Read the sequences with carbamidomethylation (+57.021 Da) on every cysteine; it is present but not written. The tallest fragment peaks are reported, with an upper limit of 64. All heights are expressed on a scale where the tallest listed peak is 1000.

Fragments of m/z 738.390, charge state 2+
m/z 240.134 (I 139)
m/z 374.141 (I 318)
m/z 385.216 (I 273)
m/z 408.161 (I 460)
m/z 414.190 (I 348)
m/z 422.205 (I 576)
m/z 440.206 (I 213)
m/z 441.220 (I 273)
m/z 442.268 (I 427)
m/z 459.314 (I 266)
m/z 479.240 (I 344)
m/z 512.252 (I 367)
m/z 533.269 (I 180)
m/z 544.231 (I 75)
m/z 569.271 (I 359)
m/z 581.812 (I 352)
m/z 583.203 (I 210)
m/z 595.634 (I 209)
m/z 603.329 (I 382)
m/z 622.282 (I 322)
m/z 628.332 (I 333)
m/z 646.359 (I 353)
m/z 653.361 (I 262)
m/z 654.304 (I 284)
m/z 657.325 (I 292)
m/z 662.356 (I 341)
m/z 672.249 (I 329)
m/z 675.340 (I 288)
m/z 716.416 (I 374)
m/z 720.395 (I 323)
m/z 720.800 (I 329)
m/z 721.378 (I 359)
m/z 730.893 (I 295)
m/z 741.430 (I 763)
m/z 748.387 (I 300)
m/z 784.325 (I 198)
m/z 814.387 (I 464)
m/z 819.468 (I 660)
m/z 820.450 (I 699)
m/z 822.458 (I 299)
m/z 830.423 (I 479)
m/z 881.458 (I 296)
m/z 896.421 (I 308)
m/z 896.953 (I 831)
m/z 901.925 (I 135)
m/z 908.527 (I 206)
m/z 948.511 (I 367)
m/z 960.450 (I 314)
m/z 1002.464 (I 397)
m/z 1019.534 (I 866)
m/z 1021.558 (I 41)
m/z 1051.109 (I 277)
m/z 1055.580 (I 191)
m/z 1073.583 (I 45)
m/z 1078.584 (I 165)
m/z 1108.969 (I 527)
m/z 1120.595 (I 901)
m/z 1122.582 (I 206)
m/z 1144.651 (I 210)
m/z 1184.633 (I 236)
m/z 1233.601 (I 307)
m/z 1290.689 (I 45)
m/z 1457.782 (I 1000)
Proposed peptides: {"QGGITAEVMMGILR": "strong"}
Formula: C62H110N18O19S2
Bonds covered: 6 of 13
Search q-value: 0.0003
Measured neutral mass: 1474.765 Da
Residues whose order the peaks leave open: Q1-G2, G3-I4, M9-R14
Matched peaks: [(720.395, "y6"), (819.468, "y7"), (948.511, "y8"), (1019.534, "y9"), (1120.595, "y10"), (1290.689, "y12"), (657.325, "b7")]

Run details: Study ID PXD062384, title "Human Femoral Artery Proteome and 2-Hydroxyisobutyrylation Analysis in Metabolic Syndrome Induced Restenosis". The material is from Homo sapiens. Digest: trypsin. MS used: timsTOF Pro. Fragments with a clear isotope pattern were recalculated as singly charged ions.